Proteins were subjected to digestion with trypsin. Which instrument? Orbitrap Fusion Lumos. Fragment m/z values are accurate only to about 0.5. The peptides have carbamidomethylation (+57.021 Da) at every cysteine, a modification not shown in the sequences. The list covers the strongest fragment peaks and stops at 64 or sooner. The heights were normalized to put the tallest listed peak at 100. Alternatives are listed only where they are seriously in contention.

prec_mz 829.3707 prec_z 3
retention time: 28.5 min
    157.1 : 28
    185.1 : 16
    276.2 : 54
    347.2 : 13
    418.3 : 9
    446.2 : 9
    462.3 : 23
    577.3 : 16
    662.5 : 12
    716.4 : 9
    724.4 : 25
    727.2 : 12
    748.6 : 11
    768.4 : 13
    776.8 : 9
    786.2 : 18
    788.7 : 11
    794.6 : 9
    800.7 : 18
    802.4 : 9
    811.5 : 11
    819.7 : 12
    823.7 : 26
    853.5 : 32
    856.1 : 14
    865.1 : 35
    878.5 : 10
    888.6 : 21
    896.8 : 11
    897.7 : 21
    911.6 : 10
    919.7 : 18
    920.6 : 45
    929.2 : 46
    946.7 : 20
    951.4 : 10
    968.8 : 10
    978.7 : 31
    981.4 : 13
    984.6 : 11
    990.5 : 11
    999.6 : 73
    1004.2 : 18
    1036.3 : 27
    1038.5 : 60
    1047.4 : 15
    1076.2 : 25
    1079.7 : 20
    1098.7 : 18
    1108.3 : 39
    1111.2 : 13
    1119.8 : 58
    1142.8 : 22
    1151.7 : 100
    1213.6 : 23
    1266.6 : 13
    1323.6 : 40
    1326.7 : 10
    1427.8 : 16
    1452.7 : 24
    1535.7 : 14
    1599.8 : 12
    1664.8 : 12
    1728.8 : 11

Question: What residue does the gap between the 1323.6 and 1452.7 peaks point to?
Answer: A difference of 129.1 is observed; it matches glutamate (E), residue mass 129.0.

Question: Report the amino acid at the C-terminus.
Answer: R, arginine.

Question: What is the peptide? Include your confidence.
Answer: ALSGSDVQEM[Oxidation]EGLDGKEFDADTR
P(correct): 0.99

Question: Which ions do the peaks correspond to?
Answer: 276.2 y(2); 462.3 y(4); 577.3 y(5); 724.4 y(6); 853.5 y(7); 981.4 y(8); 1038.5 y(9); 1266.6 y(11); 1323.6 y(12); 662.5 y(12)++; 1452.7 y(13); 727.2 y(13)++; 1599.8 y(14); 800.7 y(14)++; 1728.8 y(15); 865.1 y(15)++; 929.2 y(16)++; 978.7 y(17)++; 1036.3 y(18)++; 1079.7 y(19)++; 1108.3 y(20)++; 1151.7 y(21)++; 768.4 y(21)+++; 185.1 b(2); 856.1 y(15)-H2O++; 157.1 a(2) or y(1)-H2O; 823.7 prec-H2O+++

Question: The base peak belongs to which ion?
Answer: m/z 1151.7 corresponds to y(21)++, i.e. the last 21 residues (SGSDVQEMEGLDGKEFDADTR), charge 2+.